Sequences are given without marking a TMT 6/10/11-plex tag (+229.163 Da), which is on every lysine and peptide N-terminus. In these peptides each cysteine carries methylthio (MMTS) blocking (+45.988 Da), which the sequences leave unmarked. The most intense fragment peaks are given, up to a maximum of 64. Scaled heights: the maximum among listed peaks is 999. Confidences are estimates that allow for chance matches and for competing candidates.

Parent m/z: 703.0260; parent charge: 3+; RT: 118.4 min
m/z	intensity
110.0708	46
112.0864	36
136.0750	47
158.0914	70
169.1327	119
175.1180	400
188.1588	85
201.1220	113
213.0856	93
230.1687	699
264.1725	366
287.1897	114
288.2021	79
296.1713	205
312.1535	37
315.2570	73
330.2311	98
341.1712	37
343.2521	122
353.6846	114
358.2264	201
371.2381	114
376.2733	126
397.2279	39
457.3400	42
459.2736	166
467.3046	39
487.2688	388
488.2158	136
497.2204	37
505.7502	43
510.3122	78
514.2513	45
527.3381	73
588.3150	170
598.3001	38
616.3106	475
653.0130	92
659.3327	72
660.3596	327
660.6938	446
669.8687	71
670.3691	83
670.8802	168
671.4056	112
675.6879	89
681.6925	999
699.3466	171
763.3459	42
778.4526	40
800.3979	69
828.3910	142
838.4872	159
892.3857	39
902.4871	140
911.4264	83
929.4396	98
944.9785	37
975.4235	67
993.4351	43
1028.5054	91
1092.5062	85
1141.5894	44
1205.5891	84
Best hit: GAEEM[+15.9949]ETVIPVDIM[+15.9949]RR
Assignment confidence: very strong
Precursor mass error: -4.3 ppm
Share of listed intensity explained: 65%
Cleavages seen: 12 of 15
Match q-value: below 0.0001
Source protein: Parkinson disease protein 7 homolog (Park7, O88767)
Protein positions: 13-28
Precursor neutral mass: 2106.056 Da
Order not shown by the fragments: P10-V11, I13-R15
Peak identities: imm R-NH3 = 112.0864, y1-NH3 = 158.0914, y1 = 175.1180, intact tag = 230.1687, y4-CH4SO++ = 264.1725, b1 = 287.1897, y4++ = 296.1713, internal PVD = 312.1535, a2 = 330.2311, y5++ = 353.6846, b2 = 358.2264, a3 = 459.2736, b3 = 487.2688, y4-CH4SO = 527.3381, a4 = 588.3150, b4-H2O = 598.3001, b4 = 616.3106, precursor-CH4SO+++ = 681.6925, b5-CH4SO = 699.3466, b5 = 763.3459, b6-CH4SO = 828.3910, y7-CH4SO = 838.4872, b6 = 892.3857, y7 = 902.4871, b7-CH4SO = 929.4396, b7-H2O = 975.4235, b7 = 993.4351, b8-CH4SO = 1028.5054, b8 = 1092.5062, b9-CH4SO = 1141.5894, b9 = 1205.5891

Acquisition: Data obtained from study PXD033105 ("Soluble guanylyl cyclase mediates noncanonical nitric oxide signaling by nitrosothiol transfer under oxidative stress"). The study covers Mus musculus and Rattus norvegicus. Proteins were proteolysed with trypsin. Measured on Q Exactive HF.